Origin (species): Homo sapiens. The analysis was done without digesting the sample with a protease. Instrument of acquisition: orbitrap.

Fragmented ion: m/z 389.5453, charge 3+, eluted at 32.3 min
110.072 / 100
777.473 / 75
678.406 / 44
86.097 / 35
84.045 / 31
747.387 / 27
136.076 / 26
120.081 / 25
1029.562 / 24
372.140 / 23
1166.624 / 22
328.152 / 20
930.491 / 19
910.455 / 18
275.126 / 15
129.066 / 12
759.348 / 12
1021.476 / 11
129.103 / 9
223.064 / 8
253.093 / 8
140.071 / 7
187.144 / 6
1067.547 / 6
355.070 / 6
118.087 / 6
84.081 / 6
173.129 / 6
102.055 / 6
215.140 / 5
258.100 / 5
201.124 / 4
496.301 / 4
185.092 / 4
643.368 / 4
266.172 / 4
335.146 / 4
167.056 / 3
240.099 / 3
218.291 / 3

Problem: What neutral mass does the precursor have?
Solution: Taking the proton mass 1.00728 off the m/z and then multiplying by 3 gives 1165.614 Da.

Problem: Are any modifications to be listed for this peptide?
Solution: No, nothing to report.

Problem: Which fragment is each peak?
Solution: y1 +V = 118.09; y6 = 777.47; y8 +HD = 1029.56; b2 +HH = 275.13; b3-H2O = 372.14; p = 1166.62; int HD = 253.09; imm(L/I) = 86.10; imm(H) = 110.07; imm(F) = 120.08

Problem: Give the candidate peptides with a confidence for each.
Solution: HHDSRRIFV [very high, 98%]

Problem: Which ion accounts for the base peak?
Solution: The signal at m/z 110.072 is annotated imm(H): the immonium ion of histidine.

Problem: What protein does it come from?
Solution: WD repeat and FYVE domain-containing protein 1 (WDFY1, Q8IWB7), residues 77 to 85.

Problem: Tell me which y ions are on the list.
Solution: y1, y6 and y8.

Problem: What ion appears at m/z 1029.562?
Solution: Assignment for m/z 1029.562: y8, i.e. the last 8 residues (HDSRRIFV), charge 1+.